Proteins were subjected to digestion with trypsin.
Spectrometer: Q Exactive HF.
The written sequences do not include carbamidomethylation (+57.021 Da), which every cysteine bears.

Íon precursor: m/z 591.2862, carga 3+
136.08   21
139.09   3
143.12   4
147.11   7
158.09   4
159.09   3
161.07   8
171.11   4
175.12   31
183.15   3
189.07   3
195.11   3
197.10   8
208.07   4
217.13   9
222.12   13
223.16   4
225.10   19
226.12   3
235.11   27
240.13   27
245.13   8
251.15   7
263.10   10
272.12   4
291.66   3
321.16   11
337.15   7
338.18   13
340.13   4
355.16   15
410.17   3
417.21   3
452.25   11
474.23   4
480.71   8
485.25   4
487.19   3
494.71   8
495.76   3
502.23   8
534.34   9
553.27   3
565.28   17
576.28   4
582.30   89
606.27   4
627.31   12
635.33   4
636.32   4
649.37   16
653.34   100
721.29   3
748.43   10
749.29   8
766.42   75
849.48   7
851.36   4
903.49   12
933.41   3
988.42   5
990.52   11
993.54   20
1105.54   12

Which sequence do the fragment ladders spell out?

Given a precursor m/z of 591.2862 and a charge of 3+, the neutral mass equals 1770.837 Da.

From a start of water plus a proton (19.018), the y ions read from the C-terminal end:
y1 175.12: +156.10 = R
y2 338.18: +163.06 = Y
y3 485.25: +147.07 = F
y4 582.30: +97.05 = P
y5 653.34: +71.04 = A
y6 766.42: +113.08 = L/I
y7 903.49: +137.07 = H
y8 990.52: +87.03 = S
y9 1105.54: +115.02 = D
From the final y ion to the full peptide (MH+): 666.30 = a stretch of undetermined residues

Putting the steps together: [gap 666.30]DSHLAPFYR. This is not a full sequence. Mass does not tell L from I, so L stands for either.

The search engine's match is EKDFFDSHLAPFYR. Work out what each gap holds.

EKDFF weighs 666.301, for the gap of 666.30.
The peptide's calculated mass is 1770.837 Da.

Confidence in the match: 0.99
Fragment assignments:
mz,ion
136.08,imm(Y)
158.09,y1-NH3
175.12,y1
197.10,int(SH-CO)
217.13,int(PF-CO)
223.16,int(HL-CO)
225.10,int(SH)
235.11,int(DF-CO)
240.13,b2-H2O
245.13,int(PF)
251.15,int(HL)
263.10,int(DF)
291.66,y4 2+
321.16,y2-NH3
338.18,y2
340.13,int(DSH)
355.16,b3-H2O
410.17,int(DFF)
452.25,y7 2+
485.25,y3
487.19,int(FDSH)
494.71,b8-H2O 2+
495.76,y8 2+
502.23,b4-H2O
553.27,y9 2+
565.28,y4-NH3
582.30,y4
636.32,y5-NH3
653.34,y5
766.42,y6
851.36,b7-H2O
903.49,y7
988.42,b8-H2O
990.52,y8
1105.54,y9